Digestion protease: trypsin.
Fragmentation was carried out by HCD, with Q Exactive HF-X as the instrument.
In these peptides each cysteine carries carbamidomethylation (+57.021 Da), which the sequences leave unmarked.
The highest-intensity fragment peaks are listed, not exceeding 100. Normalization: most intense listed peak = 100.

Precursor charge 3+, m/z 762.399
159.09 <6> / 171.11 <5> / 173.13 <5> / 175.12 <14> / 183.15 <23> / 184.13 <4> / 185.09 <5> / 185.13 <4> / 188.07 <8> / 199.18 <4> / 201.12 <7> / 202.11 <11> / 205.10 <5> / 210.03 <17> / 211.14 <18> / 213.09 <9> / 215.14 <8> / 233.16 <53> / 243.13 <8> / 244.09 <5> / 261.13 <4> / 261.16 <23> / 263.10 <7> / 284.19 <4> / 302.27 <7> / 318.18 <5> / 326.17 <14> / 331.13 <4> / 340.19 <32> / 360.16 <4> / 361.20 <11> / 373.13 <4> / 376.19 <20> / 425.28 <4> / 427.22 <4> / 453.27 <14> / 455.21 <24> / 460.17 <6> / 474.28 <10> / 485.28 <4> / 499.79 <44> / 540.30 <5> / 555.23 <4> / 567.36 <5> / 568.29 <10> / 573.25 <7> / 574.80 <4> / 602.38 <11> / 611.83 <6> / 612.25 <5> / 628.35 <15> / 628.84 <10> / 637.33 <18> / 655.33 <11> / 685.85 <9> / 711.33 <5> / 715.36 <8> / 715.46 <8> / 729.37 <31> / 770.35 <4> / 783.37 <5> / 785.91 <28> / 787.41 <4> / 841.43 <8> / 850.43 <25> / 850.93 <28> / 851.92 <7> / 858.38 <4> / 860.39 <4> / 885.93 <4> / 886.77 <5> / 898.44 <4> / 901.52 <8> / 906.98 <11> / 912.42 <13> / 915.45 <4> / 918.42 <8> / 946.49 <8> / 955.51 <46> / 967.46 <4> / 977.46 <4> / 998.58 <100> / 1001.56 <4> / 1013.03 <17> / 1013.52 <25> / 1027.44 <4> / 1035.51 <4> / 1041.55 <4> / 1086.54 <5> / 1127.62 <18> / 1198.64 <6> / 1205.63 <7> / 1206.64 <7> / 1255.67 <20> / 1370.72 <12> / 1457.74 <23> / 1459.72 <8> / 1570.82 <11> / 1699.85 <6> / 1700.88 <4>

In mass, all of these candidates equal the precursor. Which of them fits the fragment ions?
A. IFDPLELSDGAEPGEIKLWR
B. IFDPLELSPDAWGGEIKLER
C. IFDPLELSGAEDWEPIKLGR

Answer: A (IFDPLELSDGAEPGEIKLWR). Matched b and y ion counts: 27 for A, 18 for B and 18 for C.

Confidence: very high, 99%
Interpreted peaks: imm(W) (159.09); internal LS-CO (173.13); y1 (175.12); internal PL-CO (183.15); internal DP-CO (185.09); internal LS (201.12); internal PL (211.14); internal DP (213.09); internal LE-CO (215.14); a2 (233.16); internal LE (243.13); internal DGA (244.09); b2 (261.16); internal FD (263.10); internal DPL (326.17); internal SDGA (331.13); internal PLE (340.19); internal FDP (360.16); y2 (361.20); b3 (376.19); internal PLEL (453.27); internal DPLE (455.21); y3 (474.28); y8²⁺ (499.79); internal PLELS (540.30); y4 (602.38); y11²⁺ (628.35); y17³⁺ (637.33); internal PLELSD (655.33); y12²⁺ (685.85); b6 (715.36); y5 (715.46); y13²⁺ (729.37); y14²⁺ (785.91); y15-H2O²⁺ (841.43); y15²⁺ (850.43); y15²⁺ M+1 (850.93); y7 (901.52); y16²⁺ (906.98); y17-H2O²⁺ (946.49); y17²⁺ (955.51); y8 (998.58); y18²⁺ (1013.03); y18²⁺ M+1 (1013.52); y19²⁺ (1086.54); y9 (1127.62); y10 (1198.64); y11 (1255.67); y12 (1370.72); y13 (1457.74); y14 (1570.82); y15 (1699.85)